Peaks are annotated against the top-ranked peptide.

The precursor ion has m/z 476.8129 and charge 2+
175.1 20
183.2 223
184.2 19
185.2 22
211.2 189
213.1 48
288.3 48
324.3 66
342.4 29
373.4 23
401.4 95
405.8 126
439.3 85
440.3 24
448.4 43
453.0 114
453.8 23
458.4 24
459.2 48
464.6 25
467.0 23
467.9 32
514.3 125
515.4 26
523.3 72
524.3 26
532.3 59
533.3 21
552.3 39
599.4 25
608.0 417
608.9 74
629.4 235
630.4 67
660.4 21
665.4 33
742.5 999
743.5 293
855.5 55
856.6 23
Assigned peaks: 175.1 = y1 +R, 288.3 = y2 +L, 401.4 = y3 +L, 514.3 = y4 +I, 629.4 = y5 +D, 742.5 = y6 +L, 855.5 = y7 +I, 211.2 = b2 +PI, 324.3 = b3 +L, 439.3 = b4 +D, 552.3 = b5 +I, 665.4 = b6 +L, 183.2 = a2, 467.9 = precursor-H2O 2+, 440.3 = b4 M+1, 515.4 = y4 M+1, 630.4 = y5 M+1, 743.5 = y6 M+1, 856.6 = y7 M+1
Best match: PILDILLR
Certainty: probable
Theoretical neutral mass: 951.6117 Da | Intensity explained: 68% | Backbone bonds with an ion: 7 of 7 | Measured neutral mass: 951.611 Da | Order taken from the database: none

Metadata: Biological source: Magallana gigas. Sample details: material: gill mitochondria; extract: phosphoprotein-enriched mitochondrial proteins. Protein cleavage by trypsin. Fragment masses are of low resolution, good to about 0.5 m/z.